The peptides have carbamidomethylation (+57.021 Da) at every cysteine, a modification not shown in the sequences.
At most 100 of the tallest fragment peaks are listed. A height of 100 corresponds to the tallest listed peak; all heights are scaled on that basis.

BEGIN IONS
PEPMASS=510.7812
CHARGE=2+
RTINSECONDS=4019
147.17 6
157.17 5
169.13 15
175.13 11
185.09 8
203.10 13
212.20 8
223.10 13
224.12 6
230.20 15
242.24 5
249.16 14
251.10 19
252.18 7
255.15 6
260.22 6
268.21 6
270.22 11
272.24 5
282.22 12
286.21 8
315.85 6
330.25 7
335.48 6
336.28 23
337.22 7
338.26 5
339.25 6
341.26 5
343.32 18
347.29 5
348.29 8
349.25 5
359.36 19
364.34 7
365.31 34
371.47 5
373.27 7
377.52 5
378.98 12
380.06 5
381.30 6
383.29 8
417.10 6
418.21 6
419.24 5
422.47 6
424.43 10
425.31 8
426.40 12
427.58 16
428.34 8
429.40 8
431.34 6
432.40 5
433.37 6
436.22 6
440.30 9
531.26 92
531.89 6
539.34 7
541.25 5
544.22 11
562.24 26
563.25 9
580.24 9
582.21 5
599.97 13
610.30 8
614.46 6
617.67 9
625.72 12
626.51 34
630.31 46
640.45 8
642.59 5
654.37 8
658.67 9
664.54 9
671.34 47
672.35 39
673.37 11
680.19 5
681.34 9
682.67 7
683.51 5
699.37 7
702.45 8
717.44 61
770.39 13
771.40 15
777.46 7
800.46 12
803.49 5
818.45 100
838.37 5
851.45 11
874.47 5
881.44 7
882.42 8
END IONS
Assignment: TTTSVGDVLK
Match confidence: firm
PTMs: none
Monoisotopic mass: 1019.5499 Da
Precursor error: -2.0 ppm
Explained intensity: 32%
Bonds covered: 6 of 9
Protein match: DUF3570 domain-containing protein (B9G79_15170, A0A1Z3NBI3)
Position in protein: 57-66
Neutral mass: 1019.548 Da
Residues whose order the peaks leave open: G6-V8
Ion assignments: y8 at 818.45 | y5 at 531.26 | y7 at 717.44 | y6 at 630.31 | y3 or y7^2 at 359.36 | b2 at 203.10 | y8-H2O at 800.46 | a2 at 175.13 | b3-H2O at 286.21 | b2-H2O at 185.09 | y7-H2O at 699.37 | y1 at 147.17 | y2 at 260.22 | y3-H2O at 341.26 | b9 at 874.47

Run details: Conditions of this sample: organism: Bdellovibrio bacteriovorus; material: cells; extract: sucrose gradient top fraction (soluble cytosolic proteins); method: LTQ Orbitrap Velos, CID, 120 min stepped gradient. Protease used: trypsin. Precursor fragmentation: CID. Fragment m/z values are accurate only to about 0.5.